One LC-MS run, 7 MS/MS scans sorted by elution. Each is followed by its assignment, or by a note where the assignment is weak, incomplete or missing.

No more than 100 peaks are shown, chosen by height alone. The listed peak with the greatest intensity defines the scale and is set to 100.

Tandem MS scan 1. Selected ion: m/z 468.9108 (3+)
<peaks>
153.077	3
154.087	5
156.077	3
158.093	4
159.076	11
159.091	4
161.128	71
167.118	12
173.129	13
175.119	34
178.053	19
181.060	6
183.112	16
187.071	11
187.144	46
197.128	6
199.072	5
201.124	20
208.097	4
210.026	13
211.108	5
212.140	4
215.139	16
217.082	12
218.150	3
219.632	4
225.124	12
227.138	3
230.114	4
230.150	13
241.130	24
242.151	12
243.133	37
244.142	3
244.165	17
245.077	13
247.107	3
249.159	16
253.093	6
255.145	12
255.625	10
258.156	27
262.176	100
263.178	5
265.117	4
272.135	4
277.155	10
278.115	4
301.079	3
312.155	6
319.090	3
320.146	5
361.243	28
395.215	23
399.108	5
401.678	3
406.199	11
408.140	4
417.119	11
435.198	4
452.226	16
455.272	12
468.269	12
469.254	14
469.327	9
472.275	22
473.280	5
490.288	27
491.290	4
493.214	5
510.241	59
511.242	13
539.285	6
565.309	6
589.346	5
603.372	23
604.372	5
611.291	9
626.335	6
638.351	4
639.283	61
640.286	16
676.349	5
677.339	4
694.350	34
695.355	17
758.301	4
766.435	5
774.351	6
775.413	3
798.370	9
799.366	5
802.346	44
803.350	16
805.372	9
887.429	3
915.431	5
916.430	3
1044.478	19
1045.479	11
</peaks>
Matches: no confident match

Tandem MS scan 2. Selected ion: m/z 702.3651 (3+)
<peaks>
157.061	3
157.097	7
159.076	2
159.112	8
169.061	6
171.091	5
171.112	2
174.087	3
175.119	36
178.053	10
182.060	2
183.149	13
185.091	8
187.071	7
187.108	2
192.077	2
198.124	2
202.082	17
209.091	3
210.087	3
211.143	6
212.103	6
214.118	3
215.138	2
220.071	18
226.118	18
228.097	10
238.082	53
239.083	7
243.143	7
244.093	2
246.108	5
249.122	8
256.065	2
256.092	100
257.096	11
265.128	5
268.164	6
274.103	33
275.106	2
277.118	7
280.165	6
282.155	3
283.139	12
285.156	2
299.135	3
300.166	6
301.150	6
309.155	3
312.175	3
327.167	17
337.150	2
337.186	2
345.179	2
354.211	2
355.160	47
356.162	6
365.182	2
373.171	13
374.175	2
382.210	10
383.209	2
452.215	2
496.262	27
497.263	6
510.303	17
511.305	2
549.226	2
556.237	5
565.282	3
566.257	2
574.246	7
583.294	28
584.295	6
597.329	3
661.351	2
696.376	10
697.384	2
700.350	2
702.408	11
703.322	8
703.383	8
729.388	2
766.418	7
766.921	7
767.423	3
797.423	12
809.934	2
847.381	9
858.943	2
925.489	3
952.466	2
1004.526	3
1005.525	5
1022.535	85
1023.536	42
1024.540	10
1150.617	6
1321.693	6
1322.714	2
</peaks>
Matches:
- [+27.9949]-ASSVNSPLGNKPQTLSPSHR (85%)
Theoretical neutral mass: 2104.0661 Da | Precursor error: +3.5 ppm | Matched intensity: 76% | Bond coverage: 14 of 19 | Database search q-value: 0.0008 | Protein: Zinc finger C2HC domain-containing protein 1A (Zc2hc1a, Q8BJH1) | Order not fixed by the main ion series: A1-S2, P7-L8, G9-K11, P17-S18
Marked peaks: internal SP-CO at 157.097 | a_2 at 159.076 | internal SV-CO at 159.112 | b_2-H2O at 169.061 | internal LG at 171.112 | internal NS-CO at 174.087 | y_1 at 175.119 | internal PL-CO at 183.149 | internal SP at 185.091 | b_2 at 187.071 | internal SV at 187.108 | internal PQ-CO at 198.124 | internal NS at 202.082 | internal PL at 211.143 | internal VN at 214.118 | internal TL at 215.138 | internal PQ at 226.118 | internal NK at 243.143 | a_3 at 246.108 | b_3-H2O at 256.092 | b_3-H2O iso1 at 257.096 | internal PLG at 268.164 | b_3 at 274.103 | b_3 iso1 at 275.106 | internal SVN-H2O at 283.139 | internal LGN at 285.156 | internal NSP at 299.135 | internal GNK at 300.166 | internal SVN at 301.150 | internal PQT-H2O at 309.155 | y_2 at 312.175 | internal PQT at 327.167 | a_4 at 345.179 | internal KPQ at 354.211 | b_4-H2O at 355.160 | b_4-H2O iso1 at 356.162 | b_4 at 373.171 | b_4 iso1 at 374.175 | internal PLGN at 382.210 | y_4 at 496.262 | y_4 iso1 at 497.263 | internal PLGNK at 510.303 | internal PLGNK iso1 at 511.305 | b_6-H2O at 556.237 | y_5-H2O at 565.282 | b_6 at 574.246 | y_5 at 583.294 | y_5 iso1 at 584.295 | y_12++ at 661.351 | y_6 at 696.376 | y_6 iso1 at 697.384 | y_14++ at 766.418 | y_14++ iso1 at 766.921 | y_14++ iso2 at 767.423 | y_7 at 797.423 | y_15++ at 809.934 | y_8 at 925.489 | y_9-H2O at 1004.526 | y_9 at 1022.535 | y_9 iso1 at 1023.536 | y_9 iso2 at 1024.540 | y_12 at 1321.693

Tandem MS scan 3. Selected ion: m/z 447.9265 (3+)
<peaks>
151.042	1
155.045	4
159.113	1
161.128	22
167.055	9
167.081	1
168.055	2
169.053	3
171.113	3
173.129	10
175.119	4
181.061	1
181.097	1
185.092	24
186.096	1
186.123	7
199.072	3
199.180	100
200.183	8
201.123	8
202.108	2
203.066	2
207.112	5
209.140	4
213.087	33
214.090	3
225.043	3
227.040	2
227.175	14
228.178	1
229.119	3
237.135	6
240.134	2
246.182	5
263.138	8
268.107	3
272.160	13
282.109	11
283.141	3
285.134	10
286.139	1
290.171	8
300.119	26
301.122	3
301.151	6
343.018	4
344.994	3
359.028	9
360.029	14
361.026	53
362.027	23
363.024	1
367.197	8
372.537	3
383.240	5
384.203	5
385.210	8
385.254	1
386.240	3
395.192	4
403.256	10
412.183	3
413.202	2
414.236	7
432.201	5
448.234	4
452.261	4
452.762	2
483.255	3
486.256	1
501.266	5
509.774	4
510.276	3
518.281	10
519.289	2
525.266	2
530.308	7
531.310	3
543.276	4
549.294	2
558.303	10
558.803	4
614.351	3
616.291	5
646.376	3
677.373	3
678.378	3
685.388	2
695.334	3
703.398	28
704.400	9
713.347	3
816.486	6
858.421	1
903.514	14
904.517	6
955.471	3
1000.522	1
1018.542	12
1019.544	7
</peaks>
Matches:
- LIPDSIGKDIE[+14.0157]K (45%)
- LIPDSIGKDIEK[+14.0157] (40%)
Marked peaks (best match): a_2 at 199.180 | a_2 iso1 at 200.183 | b_2 at 227.175 | b_2 iso1 at 228.178 | y_2-H2O at 272.160 | internal PDS-H2O at 282.109 | y_2 at 290.171 | internal PDS at 300.119 | internal PDS iso1 at 301.122 | internal GKD at 301.151 | y_10+++ at 372.537 | internal SIGK at 386.240 | y_3 at 403.256 | internal IPDS at 413.202 | internal IGKD at 414.236 | y_8++ at 452.261 | y_8++ iso1 at 452.762 | y_9-NH3++ at 501.266 | y_9++ at 509.774 | y_9++ iso1 at 510.276 | y_4 at 518.281 | y_4 iso1 at 519.289 | y_10-H2O++ at 549.294 | y_10++ at 558.303 | y_10++ iso1 at 558.803 | y_5 at 646.376 | y_6-H2O at 685.388 | y_6 at 703.398 | y_6 iso1 at 704.400 | y_7 at 816.486 | y_8 at 903.514 | y_8 iso1 at 904.517 | y_9-H2O at 1000.522 | y_9 at 1018.542 | y_9 iso1 at 1019.544

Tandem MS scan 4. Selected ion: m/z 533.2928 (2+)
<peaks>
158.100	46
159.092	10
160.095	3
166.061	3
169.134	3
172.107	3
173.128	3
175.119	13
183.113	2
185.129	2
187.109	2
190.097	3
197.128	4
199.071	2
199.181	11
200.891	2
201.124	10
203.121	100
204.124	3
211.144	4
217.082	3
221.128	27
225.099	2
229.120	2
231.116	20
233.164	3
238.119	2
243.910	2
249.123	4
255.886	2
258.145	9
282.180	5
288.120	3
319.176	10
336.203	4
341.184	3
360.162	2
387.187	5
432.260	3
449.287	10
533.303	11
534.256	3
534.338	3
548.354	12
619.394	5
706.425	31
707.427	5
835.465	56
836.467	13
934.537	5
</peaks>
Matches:
- MVESAVIFR[+14.0157] (80%)
Marked peaks: y_1-NH3 at 172.107 | internal ES-H2O at 199.071 | internal VE-CO at 201.124 | a_2 at 203.121 | a_2 iso1 at 204.124 | internal ES at 217.082 | internal VE at 229.120 | b_2 at 231.116 | internal SAV at 258.145 | internal ESA at 288.120 | y_2-NH3 at 319.176 | y_2 at 336.203 | b_3 at 360.162 | internal VESA at 387.187 | y_3-NH3 at 432.260 | y_3 at 449.287 | y_4 at 548.354 | y_5 at 619.394 | y_6 at 706.425 | y_6 iso1 at 707.427 | y_7 at 835.465 | y_7 iso1 at 836.467 | y_8 at 934.537

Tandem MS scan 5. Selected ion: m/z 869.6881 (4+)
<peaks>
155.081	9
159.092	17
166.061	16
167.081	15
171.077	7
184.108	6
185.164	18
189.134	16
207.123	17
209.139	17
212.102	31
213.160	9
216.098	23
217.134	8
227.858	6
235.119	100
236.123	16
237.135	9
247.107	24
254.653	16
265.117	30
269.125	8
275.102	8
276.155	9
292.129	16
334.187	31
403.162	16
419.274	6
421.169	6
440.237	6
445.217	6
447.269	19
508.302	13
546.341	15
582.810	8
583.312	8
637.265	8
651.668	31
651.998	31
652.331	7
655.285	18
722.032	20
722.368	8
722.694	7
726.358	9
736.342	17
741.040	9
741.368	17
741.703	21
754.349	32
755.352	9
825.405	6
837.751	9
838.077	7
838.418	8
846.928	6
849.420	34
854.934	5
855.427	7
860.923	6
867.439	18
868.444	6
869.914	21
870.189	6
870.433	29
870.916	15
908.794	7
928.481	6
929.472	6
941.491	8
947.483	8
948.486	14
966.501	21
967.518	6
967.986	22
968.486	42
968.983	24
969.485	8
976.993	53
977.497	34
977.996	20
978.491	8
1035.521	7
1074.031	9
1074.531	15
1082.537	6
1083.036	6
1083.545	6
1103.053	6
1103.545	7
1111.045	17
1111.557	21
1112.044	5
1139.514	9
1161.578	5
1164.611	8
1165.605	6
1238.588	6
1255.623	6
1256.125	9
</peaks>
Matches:
- EYQPHVIVSTTGPNPFNTLTDRELEEYR[+14.0157]R (70%)
- EYQPHVIVSTTGPNPFNTLTDRELEEYRR[+14.0157] (15%)
Protein: Alpha-adducin (Add1, Q9QYC0)
Marked peaks (best match): internal GP at 155.081 | internal PN-CO at 184.108 | internal VI-CO at 185.164 | internal PH-CO at 207.123 | internal HV-CO at 209.139 | internal PN at 212.102 | internal VI at 213.160 | internal NT at 216.098 | internal PH at 235.119 | internal PH iso1 at 236.123 | internal HV at 237.135 | y_3++ at 254.653 | a_2 at 265.117 | internal GPN at 269.125 | b_2-H2O at 275.102 | internal YQ at 292.129 | internal YR[+14.0157] at 334.187 | b_3-H2O at 403.162 | b_3 at 421.169 | y_6++ at 440.237 | internal PHVI at 447.269 | y_3 at 508.302 | internal PHVIV at 546.341 | y_8++ at 582.810 | y_8++ iso1 at 583.312 | b_5-H2O at 637.265 | y_15+++ at 651.668 | y_15+++ iso1 at 651.998 | y_15+++ iso2 at 652.331 | b_5 at 655.285 | y_17+++ at 722.032 | y_17+++ iso1 at 722.368 | a_6 at 726.358 | b_6-H2O at 736.342 | y_18+++ at 741.040 | y_18+++ iso1 at 741.368 | y_18+++ iso2 at 741.703 | b_6 at 754.349 | b_6 iso1 at 755.352 | b_7-H2O at 849.420 | y_13++ at 854.934 | b_7 at 867.439 | b_7 iso1 at 868.444 | y_14++ at 928.481 | b_8-H2O at 948.486 | b_8 at 966.501 | y_15-H2O++ at 967.986 | y_15-NH3++ at 968.486 | y_15-NH3++ iso1 at 968.983 | y_15-NH3++ iso2 at 969.485 | y_15++ at 976.993 | y_15++ iso1 at 977.497 | y_15++ iso2 at 977.996 | y_15++ iso3 at 978.491 | b_9-H2O at 1035.521 | y_17-NH3++ at 1074.031 | y_17-NH3++ iso1 at 1074.531 | y_17++ at 1082.537 | y_17++ iso1 at 1083.036 | y_17++ iso2 at 1083.545 | y_18++ at 1111.045 | y_19++ at 1161.578 | y_8 at 1164.611 | y_8 iso1 at 1165.605 | b_11-NH3 at 1238.588 | b_11 at 1255.623

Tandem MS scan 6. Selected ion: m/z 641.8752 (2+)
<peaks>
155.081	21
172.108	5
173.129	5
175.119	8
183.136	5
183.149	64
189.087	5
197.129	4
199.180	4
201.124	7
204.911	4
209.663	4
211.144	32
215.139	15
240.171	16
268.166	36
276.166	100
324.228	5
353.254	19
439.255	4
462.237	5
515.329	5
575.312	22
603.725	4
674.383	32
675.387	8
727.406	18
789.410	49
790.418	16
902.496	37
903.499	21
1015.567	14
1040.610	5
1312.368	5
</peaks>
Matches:
- LGPLLDVLADSR[+14.0157] (75%)
Marked peaks: internal GP at 155.081 | y_1-NH3 at 172.108 | internal PL-CO at 183.149 | internal PL at 211.144 | a_3 at 240.171 | b_3 at 268.166 | y_2 at 276.166 | internal PLL at 324.228 | internal PLLD at 439.255 | y_4 at 462.237 | y_5 at 575.312 | y_6 at 674.383 | y_6 iso1 at 675.387 | y_7 at 789.410 | y_7 iso1 at 790.418 | y_8 at 902.496 | y_8 iso1 at 903.499 | y_9 at 1015.567

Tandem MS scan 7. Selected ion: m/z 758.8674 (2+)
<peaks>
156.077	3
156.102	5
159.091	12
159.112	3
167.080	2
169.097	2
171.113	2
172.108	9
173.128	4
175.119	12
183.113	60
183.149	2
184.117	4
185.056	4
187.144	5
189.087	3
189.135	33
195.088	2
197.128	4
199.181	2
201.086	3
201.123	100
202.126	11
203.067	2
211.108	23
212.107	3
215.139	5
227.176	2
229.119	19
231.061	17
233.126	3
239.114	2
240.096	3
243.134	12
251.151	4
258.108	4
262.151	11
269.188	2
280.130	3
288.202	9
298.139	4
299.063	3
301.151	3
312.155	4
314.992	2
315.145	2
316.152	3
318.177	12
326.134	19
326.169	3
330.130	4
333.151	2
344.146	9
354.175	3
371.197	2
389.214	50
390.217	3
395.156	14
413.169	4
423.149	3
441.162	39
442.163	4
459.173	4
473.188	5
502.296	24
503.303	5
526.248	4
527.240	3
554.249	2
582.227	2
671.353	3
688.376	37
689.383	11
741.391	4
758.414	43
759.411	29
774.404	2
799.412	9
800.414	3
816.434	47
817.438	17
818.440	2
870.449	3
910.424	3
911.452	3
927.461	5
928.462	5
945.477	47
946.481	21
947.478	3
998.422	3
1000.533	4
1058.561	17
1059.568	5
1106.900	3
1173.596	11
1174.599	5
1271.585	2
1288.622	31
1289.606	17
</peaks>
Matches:
- EVDDLEQWIAER[+14.0157] (80%)
- EVDDLEQWIAE[+14.0157]R (10%)
Protein: Spectrin beta chain, non-erythrocytic 1 (Sptbn1, Q62261)
Marked peaks (best match): imm W at 159.091 | y_1-NH3 at 172.108 | y_1 at 189.135 | internal AE at 201.086 | a_2 at 201.123 | a_2 iso1 at 202.126 | internal DD-CO at 203.067 | b_2-H2O at 211.108 | internal LE-CO at 215.139 | b_2 at 229.119 | internal DD at 231.061 | internal EQ-H2O at 240.096 | internal LE at 243.134 | internal EQ at 258.108 | y_2-NH3 at 301.151 | internal QW at 315.145 | a_3 at 316.152 | y_2 at 318.177 | b_3-H2O at 326.134 | internal VDD at 330.130 | b_3 at 344.146 | y_3-H2O at 371.197 | y_3 at 389.214 | y_3 iso1 at 390.217 | b_4-H2O at 441.162 | b_4-H2O iso1 at 442.163 | b_4 at 459.173 | internal DDLE at 473.188 | y_4 at 502.296 | y_4 iso1 at 503.303 | b_5-H2O at 554.249 | y_5-NH3 at 671.353 | y_5 at 688.376 | y_5 iso1 at 689.383 | y_6-NH3 at 799.412 | y_6-NH3 iso1 at 800.414 | y_6 at 816.434 | y_6 iso1 at 817.438 | y_6 iso2 at 818.440 | y_7-H2O at 927.461 | y_7-H2O iso1 at 928.462 | y_7 at 945.477 | y_7 iso1 at 946.481 | y_7 iso2 at 947.478 | b_8-NH3 at 998.422 | y_8 at 1058.561 | y_8 iso1 at 1059.568 | y_9 at 1173.596 | y_9 iso1 at 1174.599 | y_10-NH3 at 1271.585 | y_10 at 1288.622

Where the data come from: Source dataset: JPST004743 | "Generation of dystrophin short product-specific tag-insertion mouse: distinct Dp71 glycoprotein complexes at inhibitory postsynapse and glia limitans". Biological source: Mus musculus. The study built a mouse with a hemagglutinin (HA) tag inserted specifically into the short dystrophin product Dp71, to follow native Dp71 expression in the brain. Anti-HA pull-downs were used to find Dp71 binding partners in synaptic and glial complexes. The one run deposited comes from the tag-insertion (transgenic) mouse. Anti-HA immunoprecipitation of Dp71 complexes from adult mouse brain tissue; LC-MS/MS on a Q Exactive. Proteolytic enzyme: trypsin. MS/MS on Q Exactive, fragmentation by HCD.